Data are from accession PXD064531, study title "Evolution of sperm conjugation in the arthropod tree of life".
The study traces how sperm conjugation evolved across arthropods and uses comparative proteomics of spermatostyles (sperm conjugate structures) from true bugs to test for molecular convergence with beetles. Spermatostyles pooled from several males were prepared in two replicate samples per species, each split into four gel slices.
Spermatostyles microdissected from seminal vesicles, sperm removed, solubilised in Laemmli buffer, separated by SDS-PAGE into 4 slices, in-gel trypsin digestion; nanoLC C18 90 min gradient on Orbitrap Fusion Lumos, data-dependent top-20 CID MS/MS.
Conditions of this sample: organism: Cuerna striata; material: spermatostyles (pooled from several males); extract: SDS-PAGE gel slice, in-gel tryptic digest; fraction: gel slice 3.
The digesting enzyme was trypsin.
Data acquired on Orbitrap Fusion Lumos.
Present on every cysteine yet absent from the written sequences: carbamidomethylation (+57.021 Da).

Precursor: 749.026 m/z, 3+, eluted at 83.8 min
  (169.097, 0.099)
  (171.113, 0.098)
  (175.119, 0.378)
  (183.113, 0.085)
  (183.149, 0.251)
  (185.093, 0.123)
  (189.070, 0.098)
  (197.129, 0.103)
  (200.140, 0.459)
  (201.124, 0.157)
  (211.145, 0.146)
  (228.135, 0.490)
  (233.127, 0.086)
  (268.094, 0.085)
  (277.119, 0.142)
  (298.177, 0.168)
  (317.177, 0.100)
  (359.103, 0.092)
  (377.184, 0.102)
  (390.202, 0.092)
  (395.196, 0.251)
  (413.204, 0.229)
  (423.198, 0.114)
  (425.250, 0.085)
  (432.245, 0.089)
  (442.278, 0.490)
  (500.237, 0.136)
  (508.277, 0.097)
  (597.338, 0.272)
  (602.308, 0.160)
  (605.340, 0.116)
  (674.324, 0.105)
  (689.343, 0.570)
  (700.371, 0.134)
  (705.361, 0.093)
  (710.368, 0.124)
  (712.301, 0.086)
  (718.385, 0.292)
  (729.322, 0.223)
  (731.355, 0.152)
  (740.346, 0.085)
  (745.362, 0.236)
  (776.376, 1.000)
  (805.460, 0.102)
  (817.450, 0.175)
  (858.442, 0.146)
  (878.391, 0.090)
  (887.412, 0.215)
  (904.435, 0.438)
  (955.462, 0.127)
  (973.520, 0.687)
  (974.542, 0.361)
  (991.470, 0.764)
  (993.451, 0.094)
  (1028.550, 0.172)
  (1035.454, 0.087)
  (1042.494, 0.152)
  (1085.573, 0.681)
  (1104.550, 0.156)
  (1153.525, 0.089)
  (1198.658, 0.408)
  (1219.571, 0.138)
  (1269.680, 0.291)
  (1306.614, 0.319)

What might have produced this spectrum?
GMENPISPISDLSQSSCPAVR (very high)

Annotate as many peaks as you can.
175.119 → y1
442.278 → y4
602.308 → y5
689.343 → y6
776.376 → y7
904.435 → y8
991.470 → y9
1104.550 → y10
1219.571 → y11
1306.614 → y12
189.070 → b2
729.322 → b7
425.250 → y4-NH3
887.412 → y8-NH3
955.462 → y18-H2O 2+
712.301 → b7-NH3
298.177 → internal PIS
413.204 → internal PISD